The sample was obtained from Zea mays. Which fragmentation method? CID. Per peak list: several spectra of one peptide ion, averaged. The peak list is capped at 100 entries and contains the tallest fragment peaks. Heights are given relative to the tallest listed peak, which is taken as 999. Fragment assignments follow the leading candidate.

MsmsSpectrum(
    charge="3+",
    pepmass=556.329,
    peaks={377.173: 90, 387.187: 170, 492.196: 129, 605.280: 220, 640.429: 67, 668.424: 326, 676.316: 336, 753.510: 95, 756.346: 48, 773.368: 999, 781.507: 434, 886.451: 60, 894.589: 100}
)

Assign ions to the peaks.
377.173 y3, 492.196 y4, 605.280 y5, 676.316 y6, 773.368 y7, 387.187 y7++, 886.451 y8, 668.424 b6, 781.507 b7, 894.589 b8, 756.346 y7-NH3, 640.429 a6, 753.510 a7

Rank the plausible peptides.
KVIVDLLLPAIDSDR
Posterior probability: 99%